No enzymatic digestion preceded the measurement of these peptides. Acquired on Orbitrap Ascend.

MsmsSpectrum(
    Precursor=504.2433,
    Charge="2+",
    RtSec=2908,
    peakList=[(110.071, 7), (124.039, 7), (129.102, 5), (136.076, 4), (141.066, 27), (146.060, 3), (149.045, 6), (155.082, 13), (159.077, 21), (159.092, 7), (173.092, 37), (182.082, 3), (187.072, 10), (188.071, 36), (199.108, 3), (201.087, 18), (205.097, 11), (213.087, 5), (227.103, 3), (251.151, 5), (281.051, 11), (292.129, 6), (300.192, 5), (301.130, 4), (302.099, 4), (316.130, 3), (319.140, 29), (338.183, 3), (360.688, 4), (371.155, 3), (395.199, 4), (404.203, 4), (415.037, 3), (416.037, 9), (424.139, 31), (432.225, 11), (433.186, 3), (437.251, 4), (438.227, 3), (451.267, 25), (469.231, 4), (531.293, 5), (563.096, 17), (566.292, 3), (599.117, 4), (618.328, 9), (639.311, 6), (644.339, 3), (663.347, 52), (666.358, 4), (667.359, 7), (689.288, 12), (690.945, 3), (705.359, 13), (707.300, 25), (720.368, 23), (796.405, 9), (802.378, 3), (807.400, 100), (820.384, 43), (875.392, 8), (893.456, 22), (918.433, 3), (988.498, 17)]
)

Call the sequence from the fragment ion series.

A precursor at m/z 504.2433 with charge 2+ means a neutral mass of 1006.472 Da.

y ions, from the C-terminus, starting at water plus a proton (19.018):
y1 182.082: +163.064 = Y
y2 338.183: +156.101 = R
y3 451.267: +113.084 = L/I
y4 566.292: +115.025 = D
y5 663.347: +97.055 = P
y6 720.368: +57.021 = G
y7 807.400: +87.032 = S
What remains between the final y ion and the whole peptide (MH+)? 200.08 = a gap consistent with A + E, or C + P

Result: (200.08 Da)SGPDLRY, incomplete where a mass is shown. Read L as L or I.

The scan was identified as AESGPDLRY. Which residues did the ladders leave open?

200.08 Da is AE, whose residues add up to 200.080.
Its calculated mass is 1006.472 Da, and the precursor gives 1006.472.

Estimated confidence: 99%
Assignments:
| m/z | ion |
|---|---|
| 182.082 | y1 |
| 338.183 | y2 |
| 451.267 | y3 |
| 566.292 | y4 |
| 663.347 | y5 |
| 720.368 | y6 |
| 360.688 | y6^2 |
| 807.400 | y7 |
| 404.203 | y7^2 |
| 201.087 | b2 |
| 395.199 | y7-18^2 |
| 918.433 | y8-18 |
| 173.092 | a2 |
| 371.155 | int ESGP |
| 136.076 | Y immonium |
Probably co-isolated: GEDSSVIHY, 2+, precursor 503.73. Ions: b2 187.072, b3 302.099, y2 319.140, y3 432.225, y4 531.293, y5 618.328, y6 705.359, y7 820.384